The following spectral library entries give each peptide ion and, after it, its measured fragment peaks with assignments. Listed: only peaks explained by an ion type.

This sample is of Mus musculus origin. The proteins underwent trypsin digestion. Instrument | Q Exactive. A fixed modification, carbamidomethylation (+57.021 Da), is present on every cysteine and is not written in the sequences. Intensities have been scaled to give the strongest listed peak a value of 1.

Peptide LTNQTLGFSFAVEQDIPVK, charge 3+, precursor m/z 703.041
• 147.113(0.15) [y1]
• 187.144(0.05) [a2]
• 197.128(0.12) [b2-H2O]
• 201.123(0.06) [int VE-CO]
• 207.113(0.09) [int FS-CO]
• 215.138(0.08) [b2]
• 229.118(0.03) [int VE]
• 235.108(0.05) [int FS]
• 243.108(0.03) [int NQ]
• 244.092(0.06) [int QD]
• 246.182(0.07) [y2]
• 306.147(0.05) [int SFA]
• 343.235(1.00) [y3]
• 355.122(0.13) [int EQD-H2O]
• 357.176(0.03) [int VEQ]
• 373.138(0.09) [int EQD]
• 440.217(0.03) [b4-NH3]
• 456.320(0.22) [y4]
• 457.238(0.06) [b4]
• 472.203(0.05) [int VEQD]
• 540.278(0.03) [b5-H2O]
• 541.268(0.03) [b5-NH3]
• 558.287(0.09) [b5]
• 571.345(0.09) [y5]
• 653.359(0.06) [b6-H2O]
• 671.372(0.06) [b6]
• 682.381(0.12) [y6-NH3]
• 699.401(0.18) [y6]
• 711.358(0.03) [b7-NH3]
• 728.397(0.06) [b7]
• 810.429(0.06) [y7-H2O]
• 828.453(0.41) [y7]
• 927.518(0.31) [y8]
• 944.495(0.14) [b9-H2O]
• 945.482(0.09) [b9-NH3]
• 962.504(0.05) [b9]
• 998.555(0.19) [y9]
• 1145.604(0.03) [y10]
Posterior probability: 0.99

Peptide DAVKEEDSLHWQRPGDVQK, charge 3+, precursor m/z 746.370
• 159.077(0.35) [a2]
• 187.072(0.54) [b2]
• 228.173(0.09) [int VK]
• 258.143(0.44) [a3]
• 374.241(0.35) [y3]
• 497.239(0.07) [int PGDVQ]
• 502.219(0.14) [int KEED]
• 525.266(0.12) [b5-H2O]
• 543.280(0.21) [b5]
• 557.300(0.13) [y9(2+)]
• 617.312(0.11) [y10-NH3(2+)]
• 625.823(0.30) [y10(2+)]
• 626.329(0.34) [y10(2+) 13C]
• 643.334(0.43) [y6]
• 725.886(0.29) [y12(2+)]
• 726.387(0.32) [y12(2+) 13C]
• 740.690(0.28) [prec-NH3(3+)]
• 839.398(0.54) [y14-NH3(2+)]
• 847.925(0.31) [y14(2+)]
• 848.423(0.45) [y14(2+) 13C]
• 903.420(0.55) [y15-H2O(2+)]
• 903.933(0.55) [y15-NH3(2+)]
• 912.426(1.00) [y15(2+)]
• 927.489(0.42) [y8]
• 932.436(0.25) [b16(2+)]
• 932.931(0.44) [b16(2+) 13C]
• 976.479(0.96) [y16(2+)]
• 981.971(0.11) [b17(2+)]
• 987.453(0.15) [b9]
• 1096.550(0.26) [y9-NH3]
• 1113.591(0.94) [y9]
• 1250.636(0.26) [y10]
Posterior probability: 0.99

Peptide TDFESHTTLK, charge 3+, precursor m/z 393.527
• 84.044(0.25) [imm E-H2O]
• 84.081(0.50) [imm K-NH3]
• 86.096(0.19) [imm L/I]
• 102.055(0.13) [imm E]
• 110.072(0.42) [imm H]
• 120.080(1.00) [imm F]
• 129.102(0.42) [y1-H2O]
• 130.086(0.44) [y1-NH3]
• 147.113(0.38) [y1]
• 189.088(0.23) [a2]
• 217.081(0.17) [b2]
• 225.099(0.14) [int SH]
• 235.109(0.64) [int DF-CO]
• 249.125(0.21) [int FE-CO]
• 260.197(0.08) [y2]
• 263.104(0.09) [int DF]
• 277.117(0.09) [int FE]
• 291.175(0.04) [y5-H2O(2+)]
• 300.179(0.05) [y5(2+)]
• 308.134(0.04) [int SHT-H2O]
• 326.148(0.06) [int SHT]
• 334.687(0.06) [y6-H2O(2+)]
• 343.694(0.08) [y6(2+)]
• 361.247(0.09) [y3]
• 399.213(0.11) [y7-H2O(2+)]
• 408.218(0.06) [y7(2+)]
• 427.195(0.05) [int SHTT]
• 462.290(0.16) [y4]
• 481.750(0.08) [y8(2+)]
• 581.340(0.04) [y5-H2O]
• 599.355(0.11) [y5]
• 668.362(0.05) [y6-H2O]
• 686.389(0.28) [y6]
• 797.409(0.09) [y7-H2O]
• 815.422(0.21) [y7]
Posterior probability: 0.99

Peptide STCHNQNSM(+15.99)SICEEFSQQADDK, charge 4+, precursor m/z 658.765
• 189.088(0.04) [b2]
• 216.097(0.16) [int SQ]
• 262.083(0.12) [int TC]
• 262.140(0.39) [y2]
• 290.081(0.30) [int CE]
• 377.166(0.26) [y3]
• 401.115(0.14) [int CEE-H2O]
• 412.143(0.05) [int CHN]
• 419.121(0.39) [int CEE]
• 448.204(0.36) [y4]
• 465.177(0.06) [b8(2+)]
• 529.691(0.05) [b9-H2O(2+)]
• 559.242(0.24) [y5-NH3]
• 573.207(0.37) [b10-H2O(2+)]
• 576.267(0.35) [y5]
• 582.205(0.06) [b10(2+)]
• 600.217(0.07) [b5]
• 629.749(0.10) [b11-H2O(2+)]
• 687.292(0.36) [y6-NH3]
• 704.322(0.23) [y6]
• 728.267(0.18) [b6]
• 791.360(1.00) [y7]
• 842.337(0.25) [b7]
• 929.365(0.12) [b8]
• 938.430(0.55) [y8]
• 1049.454(0.11) [y9-H2O]
• 1058.379(0.05) [b9-H2O]
• 1067.451(0.13) [y9]
• 1076.407(0.07) [b9]
• 1145.421(0.17) [b10-H2O]
• 1163.430(0.15) [b10]
• 1196.493(0.11) [y10]
• 1258.478(0.17) [b11-H2O]
• 1276.492(0.26) [b11]
Posterior probability: 0.99